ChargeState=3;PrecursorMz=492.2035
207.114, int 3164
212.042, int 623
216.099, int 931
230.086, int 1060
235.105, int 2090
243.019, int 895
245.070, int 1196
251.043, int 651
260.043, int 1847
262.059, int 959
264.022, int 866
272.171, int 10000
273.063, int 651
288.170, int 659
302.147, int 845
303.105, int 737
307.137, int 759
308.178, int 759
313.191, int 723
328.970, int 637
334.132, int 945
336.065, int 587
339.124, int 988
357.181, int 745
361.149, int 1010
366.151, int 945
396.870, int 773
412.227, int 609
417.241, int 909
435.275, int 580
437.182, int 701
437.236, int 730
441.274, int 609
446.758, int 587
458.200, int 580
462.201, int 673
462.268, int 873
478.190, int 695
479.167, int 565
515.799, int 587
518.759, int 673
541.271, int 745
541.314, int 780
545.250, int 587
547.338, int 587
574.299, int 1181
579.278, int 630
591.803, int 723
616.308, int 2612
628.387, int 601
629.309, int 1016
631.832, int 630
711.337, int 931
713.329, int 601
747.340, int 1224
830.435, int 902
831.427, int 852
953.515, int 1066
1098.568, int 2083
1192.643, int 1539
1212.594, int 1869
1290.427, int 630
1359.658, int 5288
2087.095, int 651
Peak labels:
361.149,y6++
Suggested sequence: THAAEDEESEDNK (0.60)

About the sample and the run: The sample was sourced from Saccharomyces cerevisiae. Sample details: material: mitochondria. Enzyme: trypsin. The instrument in this experiment was impact II. Fragment m/z values are singly charged equivalents where a charge could be assigned, and as recorded otherwise.